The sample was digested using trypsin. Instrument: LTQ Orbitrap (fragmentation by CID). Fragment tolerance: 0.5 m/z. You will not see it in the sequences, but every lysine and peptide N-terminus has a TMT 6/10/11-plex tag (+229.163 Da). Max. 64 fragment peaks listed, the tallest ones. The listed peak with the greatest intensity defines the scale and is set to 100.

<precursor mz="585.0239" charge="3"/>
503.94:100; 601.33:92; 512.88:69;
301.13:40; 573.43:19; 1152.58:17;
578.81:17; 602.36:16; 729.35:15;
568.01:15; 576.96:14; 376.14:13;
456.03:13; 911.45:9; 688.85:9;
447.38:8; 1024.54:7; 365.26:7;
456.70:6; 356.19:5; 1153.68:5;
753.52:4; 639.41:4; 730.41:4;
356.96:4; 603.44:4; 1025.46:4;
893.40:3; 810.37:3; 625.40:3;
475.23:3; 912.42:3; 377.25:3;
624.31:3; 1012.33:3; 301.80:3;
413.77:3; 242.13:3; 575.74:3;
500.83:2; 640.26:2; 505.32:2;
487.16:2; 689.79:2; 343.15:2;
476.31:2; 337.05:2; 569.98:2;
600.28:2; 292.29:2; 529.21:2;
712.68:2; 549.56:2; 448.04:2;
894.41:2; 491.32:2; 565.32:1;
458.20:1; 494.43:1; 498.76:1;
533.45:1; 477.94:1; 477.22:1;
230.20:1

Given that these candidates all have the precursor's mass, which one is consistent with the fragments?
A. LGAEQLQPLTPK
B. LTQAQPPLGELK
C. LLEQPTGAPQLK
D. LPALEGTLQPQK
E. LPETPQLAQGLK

The answer is D, LPALEGTLQPQK. How many b and y ions does each candidate match? 9 for A, 3 for B, 5 for C, 15 for D and 2 for E.

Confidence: confident
Assigned peaks:
301.13  y3++
343.15  b1
365.26  y4++
376.14  y1
377.25  y1 M+1
447.38  b7-H2O++
456.03  b7++
500.83  y7++
503.94  b8-H2O++
512.88  b8++
568.01  b9-H2O++
576.96  b9++
601.33  y3
602.36  y3 M+1
624.31  b4
625.40  b10++
729.35  y4
730.41  y4 M+1
753.52  b5
810.37  b6
893.40  b7-H2O
894.41  b7-H2O M+1
911.45  b7
912.42  b7 M+1
1024.54  b8
1025.46  b8 M+1
1152.58  b9
1153.68  b9 M+1